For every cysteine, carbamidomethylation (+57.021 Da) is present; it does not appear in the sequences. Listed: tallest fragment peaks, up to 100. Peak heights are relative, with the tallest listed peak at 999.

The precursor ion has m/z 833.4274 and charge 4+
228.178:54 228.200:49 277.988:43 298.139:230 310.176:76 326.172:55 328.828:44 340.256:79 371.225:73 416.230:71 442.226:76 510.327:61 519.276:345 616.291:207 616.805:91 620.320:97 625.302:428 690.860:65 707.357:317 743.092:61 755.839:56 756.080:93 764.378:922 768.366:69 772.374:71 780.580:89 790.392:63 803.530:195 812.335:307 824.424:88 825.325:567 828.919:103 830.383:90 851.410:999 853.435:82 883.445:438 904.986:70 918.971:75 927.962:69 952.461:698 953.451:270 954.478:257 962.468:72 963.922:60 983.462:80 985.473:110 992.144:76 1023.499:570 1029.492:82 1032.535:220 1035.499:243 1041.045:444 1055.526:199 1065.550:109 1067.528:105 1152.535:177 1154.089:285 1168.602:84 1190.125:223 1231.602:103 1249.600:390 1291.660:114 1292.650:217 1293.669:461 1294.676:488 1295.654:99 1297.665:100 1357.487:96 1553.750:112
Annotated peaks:
519.28  y5
620.32  y6
707.36  y7
764.38  y8
851.41  y9
952.46  y10
1023.50  y11
1152.54  y12
1249.60  y13
625.30  y13 2+
340.26  b3
1041.05  b19 2+
1154.09  b21 2+
1231.60  y13-H2O
616.29  y13-H2O 2+
510.33  b5-H2O
1032.54  b19-NH3 2+
828.92  precursor-NH3 4+
298.14  internal PEA
Proposed peptide: LIISTPNQRNEKPTQSVSSPEATSGSTGSVEK picked at isotope +1
How sure: 0.85
Close rivals: none found
Monoisotopic mass: 3328.6747 Da | Cleavages seen: 10 of 31 | Protein match: Histone-lysine N-methyltransferase NSD3 (NSD3, Q9BZ95) | Residues: 543-574 | Protein's organism: Homo sapiens | Measured neutral mass: 3329.680 Da (M+1 peak)

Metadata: Species sampled: Homo sapiens. Recorded for this sample: strain: U2OS; treatment: hydroxyurea; time: 2 h; extract: His10-SUMO-2 conjugate purification (denaturing). Digestion protease: trypsin. The technique used to fragment the peptides was HCD.